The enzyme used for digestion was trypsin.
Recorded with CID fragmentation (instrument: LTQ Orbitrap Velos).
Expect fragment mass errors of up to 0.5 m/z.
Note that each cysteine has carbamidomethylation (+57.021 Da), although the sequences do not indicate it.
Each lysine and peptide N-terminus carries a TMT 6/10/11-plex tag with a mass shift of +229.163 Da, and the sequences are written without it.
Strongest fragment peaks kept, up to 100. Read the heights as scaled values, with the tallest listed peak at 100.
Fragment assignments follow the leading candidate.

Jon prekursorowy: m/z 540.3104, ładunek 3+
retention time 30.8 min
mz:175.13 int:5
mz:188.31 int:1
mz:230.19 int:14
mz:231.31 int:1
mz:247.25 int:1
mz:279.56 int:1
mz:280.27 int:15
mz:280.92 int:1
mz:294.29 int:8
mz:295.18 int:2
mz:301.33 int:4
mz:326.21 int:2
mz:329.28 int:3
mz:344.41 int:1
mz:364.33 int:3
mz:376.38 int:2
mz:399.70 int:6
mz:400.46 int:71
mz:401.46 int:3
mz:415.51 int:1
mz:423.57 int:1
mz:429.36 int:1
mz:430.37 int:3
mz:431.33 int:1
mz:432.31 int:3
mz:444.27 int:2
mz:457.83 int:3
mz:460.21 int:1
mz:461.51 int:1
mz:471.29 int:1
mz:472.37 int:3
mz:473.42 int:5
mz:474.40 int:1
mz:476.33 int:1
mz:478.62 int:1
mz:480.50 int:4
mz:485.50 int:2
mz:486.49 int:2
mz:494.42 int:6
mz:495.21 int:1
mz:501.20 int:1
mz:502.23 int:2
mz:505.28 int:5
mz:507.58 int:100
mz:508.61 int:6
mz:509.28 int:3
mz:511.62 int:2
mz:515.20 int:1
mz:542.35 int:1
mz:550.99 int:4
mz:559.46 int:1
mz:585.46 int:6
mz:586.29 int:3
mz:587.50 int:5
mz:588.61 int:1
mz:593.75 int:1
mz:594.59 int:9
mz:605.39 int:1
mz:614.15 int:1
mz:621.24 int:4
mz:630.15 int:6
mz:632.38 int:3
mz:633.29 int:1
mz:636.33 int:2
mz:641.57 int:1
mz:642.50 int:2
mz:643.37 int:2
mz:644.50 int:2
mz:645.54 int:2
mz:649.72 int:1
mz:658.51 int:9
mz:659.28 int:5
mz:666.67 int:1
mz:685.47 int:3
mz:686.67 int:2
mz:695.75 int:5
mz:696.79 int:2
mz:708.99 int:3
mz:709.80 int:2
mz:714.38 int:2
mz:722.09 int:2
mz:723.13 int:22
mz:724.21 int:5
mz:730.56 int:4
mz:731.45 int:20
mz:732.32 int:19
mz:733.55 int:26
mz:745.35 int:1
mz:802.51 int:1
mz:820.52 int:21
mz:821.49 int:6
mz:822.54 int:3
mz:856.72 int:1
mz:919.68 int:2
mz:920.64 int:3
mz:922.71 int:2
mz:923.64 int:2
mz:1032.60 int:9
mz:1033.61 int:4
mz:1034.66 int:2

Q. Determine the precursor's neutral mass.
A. 1617.909 Da, which is the difference m/z − 1.00728 multiplied by 3.

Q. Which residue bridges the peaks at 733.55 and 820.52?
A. That is a gap of 86.97, so it matches serine (S) (residue mass 87.03).

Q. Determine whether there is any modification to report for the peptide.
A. No, none to report.

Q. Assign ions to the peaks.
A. 400.46: b3^2 | 733.55: y7 | 723.13: b10^2 | 820.52: y8 | 658.51: b9^2 | 1032.60: y10 | 594.59: b7^2 | 494.42: b5^2 | 821.49: y8+i | 630.15: b8^2 | 587.50: b1 | 175.13: y1 | 550.99: b6^2 | 1033.61: y10+i | 432.31: y4 | 632.38: y6 | 588.61: b1+i | 633.29: y6+i

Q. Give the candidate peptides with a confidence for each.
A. KPDSTLSAGER (confidence 99%)

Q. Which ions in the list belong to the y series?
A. y1, y4, y6, y7, y8 and y10.

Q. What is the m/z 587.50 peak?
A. That's b1 at m/z 587.50, in other words the first residue (K), charge 1+.